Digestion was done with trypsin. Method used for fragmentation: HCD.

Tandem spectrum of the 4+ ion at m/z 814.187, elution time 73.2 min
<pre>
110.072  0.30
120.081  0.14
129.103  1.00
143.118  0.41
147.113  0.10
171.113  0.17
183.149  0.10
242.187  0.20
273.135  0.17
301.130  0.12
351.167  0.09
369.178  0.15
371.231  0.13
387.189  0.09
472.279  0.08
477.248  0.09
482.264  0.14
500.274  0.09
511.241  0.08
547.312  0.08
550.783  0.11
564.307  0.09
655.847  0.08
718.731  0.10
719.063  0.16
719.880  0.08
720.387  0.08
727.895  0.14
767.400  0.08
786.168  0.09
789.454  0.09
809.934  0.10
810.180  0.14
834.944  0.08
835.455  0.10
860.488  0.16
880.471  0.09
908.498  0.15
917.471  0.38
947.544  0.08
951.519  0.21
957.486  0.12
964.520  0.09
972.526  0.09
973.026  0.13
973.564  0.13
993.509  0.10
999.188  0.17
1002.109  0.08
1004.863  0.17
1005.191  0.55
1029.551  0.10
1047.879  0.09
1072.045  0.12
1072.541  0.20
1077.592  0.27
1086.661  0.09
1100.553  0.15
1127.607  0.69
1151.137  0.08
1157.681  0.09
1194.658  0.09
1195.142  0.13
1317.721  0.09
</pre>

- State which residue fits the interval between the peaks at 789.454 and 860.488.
  The step is 71.034; alanine (A) has residue mass 71.037 and matches it.

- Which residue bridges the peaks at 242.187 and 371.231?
  With a residue mass of 129.043, glutamate (E) matches the gap of 129.044.

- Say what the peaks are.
  110.072 Imm-H | 120.081 Imm-F | 129.103 y1-H2O+ | 147.113 y1+ | 242.187 b2+ | 371.231 b3+ | 477.248 b8++ | 547.312 y5+ | 550.783 b9++ | 655.847 b11++ | 718.731 y19+++ | 719.063 y19+++ iso1 | 719.880 b12++ | 720.387 b12++ iso1 | 727.895 y13++ | 789.454 y7+ | 809.934 prec-NH3++++ | 810.180 prec-NH3++++ iso1 | 860.488 y8+ | 908.498 y16++ | 972.526 y17++ | 973.026 y17++ iso1 | 973.564 y9+ | 1004.863 y26+++ | 1005.191 y26+++ iso1 | 1077.592 y19++ | 1086.661 y10+ | 1100.553 b9+ | 1151.137 y20++ | 1157.681 y11+ | 1194.658 y21++ | 1317.721 y12+

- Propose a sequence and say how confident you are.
  LKEVQMHSFPLQFTLHC[Carbamidomethyl]ALLANKTDLAK
Estimated confidence: confident

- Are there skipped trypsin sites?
  The missed-cleavage count is 2, with no cut after K2 and K23.

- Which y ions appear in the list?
  y1, y5, y7, y8, y9, y10, y11, y12, y13, y16, y17, y19, y20, y21 and y26.